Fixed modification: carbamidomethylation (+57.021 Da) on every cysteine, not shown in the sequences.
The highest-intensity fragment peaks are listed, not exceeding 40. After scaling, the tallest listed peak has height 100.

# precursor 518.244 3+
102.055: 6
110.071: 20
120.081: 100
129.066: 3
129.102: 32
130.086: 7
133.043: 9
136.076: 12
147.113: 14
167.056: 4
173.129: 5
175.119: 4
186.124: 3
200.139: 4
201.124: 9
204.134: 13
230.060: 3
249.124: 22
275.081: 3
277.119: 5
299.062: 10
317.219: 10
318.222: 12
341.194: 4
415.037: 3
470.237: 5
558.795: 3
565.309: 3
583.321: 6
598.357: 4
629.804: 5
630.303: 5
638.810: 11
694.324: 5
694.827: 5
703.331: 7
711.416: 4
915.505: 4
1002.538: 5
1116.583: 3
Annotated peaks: 147.11 is y1 +K; 341.19 is y3 +GH; 470.24 is y4 +E; 583.32 is y5 +I; 711.42 is y6 +K; 915.51 is y8 +GF; 1002.54 is y9 +S; 1116.58 is y10 +N; 558.80 is y10++; 638.81 is y11++ +C; 703.33 is y12++ +E; 277.12 is b2 +FE; 129.10 is y1-H2O; 130.09 is y1-NH3; 565.31 is y5-H2O; 629.80 is y11-H2O++; 694.32 is y12-H2O++; 249.12 is a2; 275.08 is internal CN; 102.06 is immonium E; 110.07 is immonium H; 120.08 is immonium F; 133.04 is immonium C(cam); 630.30 is y11-H2O++ isotope; 694.83 is y12-H2O++ isotope
Leading candidate: FECNSGFKIEGHK
Certainty: 98%
Runners-up: none in contention
Formula: C68H101N19O21S | Calculated mass: 1551.7140 Da | Intensity explained: 75% | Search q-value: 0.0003 | From protein: Complement factor H (Cfh, P06909) | Species: Mus musculus | Neutral mass: 1551.710 Da

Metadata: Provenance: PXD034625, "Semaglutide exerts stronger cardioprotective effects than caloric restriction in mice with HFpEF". Species: Mus musculus. The sample: material: blood plasma. Proteolytic enzyme: trypsin. The peptide ions were fragmented by HCD.